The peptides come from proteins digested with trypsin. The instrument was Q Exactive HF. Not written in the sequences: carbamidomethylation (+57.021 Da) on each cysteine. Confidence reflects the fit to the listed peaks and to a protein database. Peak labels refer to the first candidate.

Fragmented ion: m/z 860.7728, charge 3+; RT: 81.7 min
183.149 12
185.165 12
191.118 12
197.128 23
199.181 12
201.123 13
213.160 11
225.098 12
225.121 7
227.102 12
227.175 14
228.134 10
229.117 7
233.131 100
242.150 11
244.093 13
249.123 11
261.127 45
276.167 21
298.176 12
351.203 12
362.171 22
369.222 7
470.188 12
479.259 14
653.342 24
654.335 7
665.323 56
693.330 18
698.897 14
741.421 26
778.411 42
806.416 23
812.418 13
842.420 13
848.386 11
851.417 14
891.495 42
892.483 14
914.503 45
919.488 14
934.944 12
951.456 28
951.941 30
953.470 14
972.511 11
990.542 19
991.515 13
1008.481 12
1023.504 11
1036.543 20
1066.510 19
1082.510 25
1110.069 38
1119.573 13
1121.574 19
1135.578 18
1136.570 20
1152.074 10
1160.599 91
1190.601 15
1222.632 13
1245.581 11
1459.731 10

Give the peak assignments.
- 351.20: y3
- 479.26: y5
- 665.32: y7
- 778.41: y8
- 891.50: y9
- 990.54: y10
- 1459.73: y14
- 914.50: y17^2+
- 1036.54: y19^2+
- 1110.07: y20^2+
- 1160.60: y21^2+
- 261.13: b2
- 362.17: b3
- 1008.48: b8
- 1121.57: b9
- 1152.07: y21-NH3^2+
- 197.13: b2-CH4SO
- 298.18: b3-CH4SO
- 233.13: a2
- 185.17: int. VL-CO
- 199.18: int. LI-CO
- 213.16: int. VL
- 227.10: int. PE
- 227.18: int. LI
- 244.09: int. EN
- 249.12: int. TF
- 470.19: int. PEEN

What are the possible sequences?
M[Oxidation]ITFEDVRIPEENVLIGEGAGFK
Chance of being right: 99%

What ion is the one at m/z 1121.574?
The signal at m/z 1121.574 is annotated b9: the first 9 residues (MITFEDVRI), charge 1+.